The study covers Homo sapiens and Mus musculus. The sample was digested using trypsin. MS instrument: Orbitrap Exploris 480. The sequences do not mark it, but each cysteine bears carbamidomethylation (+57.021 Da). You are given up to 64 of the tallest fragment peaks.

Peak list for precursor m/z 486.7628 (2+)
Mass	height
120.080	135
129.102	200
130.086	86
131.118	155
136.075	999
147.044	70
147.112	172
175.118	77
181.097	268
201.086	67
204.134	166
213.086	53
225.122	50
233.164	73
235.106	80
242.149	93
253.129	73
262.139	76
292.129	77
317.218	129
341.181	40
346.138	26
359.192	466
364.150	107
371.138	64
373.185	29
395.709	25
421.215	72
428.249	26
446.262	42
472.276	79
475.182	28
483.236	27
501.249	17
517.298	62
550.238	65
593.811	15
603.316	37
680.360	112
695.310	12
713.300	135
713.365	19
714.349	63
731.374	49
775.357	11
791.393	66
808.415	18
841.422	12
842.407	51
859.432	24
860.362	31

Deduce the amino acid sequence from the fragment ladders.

The neutral mass of the precursor (m/z 486.7628, 2+) is 971.511 Da.

With water plus a proton (19.018) as the starting point, the y ladder from the C-terminus reads:
y1 147.112: +128.094 = K
y2 262.139: +115.027 = D
y3 359.192: +97.053 = P
y4 472.276: +113.084 = L/I
y5 603.316: +131.040 = M
y6 731.374: +128.058 = Q
y7 859.432: +128.058 = Q
From the last y ion up to MH+: 113.09 = L/I

b ladder, starting at 1.007 for a proton, read from the N-terminus:
b2 242.149: +241.142 = a gap, perhaps L/I + Q
b4 501.249: +259.100 = a gap, perhaps C(+57.02) + V, or M + Q

IQQMLPDK matches; calculated mass 971.511 Da. Note that the steps do not separate L from I.

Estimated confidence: high, 99%
What each peak is:
129.102 y1-H2O
130.086 y1-NH3
147.112 y1
225.122 b2-NH3
242.149 b2
262.139 y2
341.181 y3-H2O
359.192 y3
421.215 y7-H2O^2+
472.276 y4
483.236 b4-H2O
501.249 b4
603.316 y5
713.365 y6-H2O
714.349 y6-NH3
731.374 y6
841.422 y7-H2O
842.407 y7-NH3
859.432 y7
Probable second peptide in the scan: YQYAELGK, charge 2, m/z 486.24; its peaks: y2 204.134, b2 292.129, y3 317.218, y4 446.262, y5 517.298, y6 680.360, y7 808.415